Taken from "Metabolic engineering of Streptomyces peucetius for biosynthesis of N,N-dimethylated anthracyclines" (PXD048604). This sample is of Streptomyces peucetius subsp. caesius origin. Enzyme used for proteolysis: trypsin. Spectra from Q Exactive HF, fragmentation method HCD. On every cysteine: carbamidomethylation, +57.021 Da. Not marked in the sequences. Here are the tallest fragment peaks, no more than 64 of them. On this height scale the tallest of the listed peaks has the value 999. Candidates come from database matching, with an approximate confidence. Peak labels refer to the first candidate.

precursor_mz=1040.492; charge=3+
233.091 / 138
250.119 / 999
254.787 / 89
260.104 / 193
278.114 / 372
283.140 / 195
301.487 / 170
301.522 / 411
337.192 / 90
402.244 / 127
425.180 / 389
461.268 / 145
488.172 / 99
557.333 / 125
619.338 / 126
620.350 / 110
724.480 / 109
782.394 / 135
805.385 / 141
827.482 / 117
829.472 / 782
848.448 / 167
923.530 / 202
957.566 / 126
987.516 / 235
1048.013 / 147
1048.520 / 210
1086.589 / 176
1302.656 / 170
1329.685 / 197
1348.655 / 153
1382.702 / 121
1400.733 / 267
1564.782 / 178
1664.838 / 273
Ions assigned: y(5) 461.268; y(7) +GT 619.338; y(9) +PL 829.472; y(10) +K 957.566; y(13) +NEE 1329.685; y(14) +A 1400.733; y(15)++ +Y 782.394; y(16) +T 1664.838; y(20)++ 1048.013; b(2) +NY 278.114; b(3) +F 425.180; y(14)-H2O 1382.702; b(2)-H2O 260.104; a(2) 250.119; y(20)++ isotope 1048.520
Assignment: NYFGDGEELGMELTYANEEKPLGTAGSVK
Certainty: good
Modified residues: none
Molecular formula: C136H207N33O49S
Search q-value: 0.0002
Order not shown by the fragments: N1-Y2, G4-L9, G10-L13, N17-E19, P21-L22, G23-T24, A25-K29